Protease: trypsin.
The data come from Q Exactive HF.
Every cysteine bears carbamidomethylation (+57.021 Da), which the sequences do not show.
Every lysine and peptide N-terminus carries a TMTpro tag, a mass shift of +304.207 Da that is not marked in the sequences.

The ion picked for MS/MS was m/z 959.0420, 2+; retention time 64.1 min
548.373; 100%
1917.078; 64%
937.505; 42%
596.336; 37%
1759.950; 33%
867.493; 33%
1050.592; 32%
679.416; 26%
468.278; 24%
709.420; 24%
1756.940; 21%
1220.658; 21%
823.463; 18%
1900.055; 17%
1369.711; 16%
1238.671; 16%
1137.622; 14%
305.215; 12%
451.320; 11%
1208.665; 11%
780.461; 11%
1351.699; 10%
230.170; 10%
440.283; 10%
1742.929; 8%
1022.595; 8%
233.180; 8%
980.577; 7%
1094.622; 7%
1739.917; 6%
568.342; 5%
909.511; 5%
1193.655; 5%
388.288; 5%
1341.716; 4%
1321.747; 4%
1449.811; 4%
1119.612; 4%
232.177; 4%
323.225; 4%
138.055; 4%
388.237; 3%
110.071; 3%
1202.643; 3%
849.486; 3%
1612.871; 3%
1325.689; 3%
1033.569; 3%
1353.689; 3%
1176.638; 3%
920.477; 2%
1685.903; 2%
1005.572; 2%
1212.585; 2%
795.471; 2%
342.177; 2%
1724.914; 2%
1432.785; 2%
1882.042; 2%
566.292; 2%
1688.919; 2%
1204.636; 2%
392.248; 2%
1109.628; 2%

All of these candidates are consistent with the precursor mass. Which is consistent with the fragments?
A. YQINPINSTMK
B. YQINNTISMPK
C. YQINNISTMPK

YQINNISTMPK, labeled C.

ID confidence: 99%
Identified fragments: 451.320 [y1] | 548.373 [y2] | 679.416 [y3] | 780.461 [y4] | 867.493 [y5] | 980.577 [y6] | 1094.622 [y7] | 1208.665 [y8] | 1321.747 [y9] | 1449.811 [y10] | 468.278 [b1] | 596.336 [b2] | 709.420 [b3] | 823.463 [b4] | 937.505 [b5] | 1050.592 [b6] | 1137.622 [b7] | 1238.671 [b8] | 1369.711 [b9] | 849.486 [y5-H2O] | 1432.785 [y10-NH3] | 920.477 [b5-NH3] | 1033.569 [b6-NH3] | 1119.612 [b7-H2O] | 1220.658 [b8-H2O] | 1351.699 [b9-H2O] | 440.283 [a1] | 568.342 [a2] | 795.471 [a4] | 909.511 [a5] | 1022.595 [a6] | 1109.628 [a7] | 1341.716 [a9] | 1917.078 [parent] | 342.177 [int(INN)] | 305.215 [tag ion]